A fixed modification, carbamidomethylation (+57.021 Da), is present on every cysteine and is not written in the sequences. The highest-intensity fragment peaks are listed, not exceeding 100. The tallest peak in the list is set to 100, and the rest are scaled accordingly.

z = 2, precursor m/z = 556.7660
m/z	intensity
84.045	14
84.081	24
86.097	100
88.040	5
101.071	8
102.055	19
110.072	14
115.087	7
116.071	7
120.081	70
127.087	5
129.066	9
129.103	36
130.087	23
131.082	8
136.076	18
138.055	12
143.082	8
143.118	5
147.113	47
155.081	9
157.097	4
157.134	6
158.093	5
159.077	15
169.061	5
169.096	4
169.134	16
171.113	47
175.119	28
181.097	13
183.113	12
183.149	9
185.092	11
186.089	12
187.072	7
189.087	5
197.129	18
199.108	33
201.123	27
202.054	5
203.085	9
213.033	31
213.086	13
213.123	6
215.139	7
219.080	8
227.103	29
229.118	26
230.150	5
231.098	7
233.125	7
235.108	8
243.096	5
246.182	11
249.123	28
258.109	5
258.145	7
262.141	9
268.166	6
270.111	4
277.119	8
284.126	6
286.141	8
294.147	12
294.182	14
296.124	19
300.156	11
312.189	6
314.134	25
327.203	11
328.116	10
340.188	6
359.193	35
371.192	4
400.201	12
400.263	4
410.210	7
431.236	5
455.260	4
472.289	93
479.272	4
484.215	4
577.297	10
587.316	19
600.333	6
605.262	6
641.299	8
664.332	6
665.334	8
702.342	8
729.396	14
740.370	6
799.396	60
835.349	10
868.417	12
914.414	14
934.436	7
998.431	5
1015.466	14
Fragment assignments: 86.10 (imm(L/I)) | 472.29 (y4) | 799.40 (y7) | 171.11 (a2) | 199.11 (b2) | 175.12 (y1) | 314.13 (b3) | 296.12 (b3-H2O) | 587.32 (y5) | 914.41 (y8) | 1015.47 (y9) | 181.10 (b2-H2O) | 400.20 (y7(2+)) | 328.12 (internal-DPD) | 286.14 (a3) | 702.34 (y6) | 88.04 (imm(D)) | 158.09 (y1-NH3) | 455.26 (y4-NH3)
Rank 1: PTDPDDPLSR (confidence 99%)
PTMs: none
Formula: C46H73N13O19
Calculated monoisotopic mass: 1111.5146 Da
Intensity explained: 35%
Bond coverage: 7 of 9
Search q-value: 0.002
Order not shown by the fragments: P7-S9

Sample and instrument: The study's record names Caenorhabditis elegans and Homo sapiens. Proteolytic enzyme: trypsin. The spectra come from Q Exactive HF, and fragmentation was by HCD.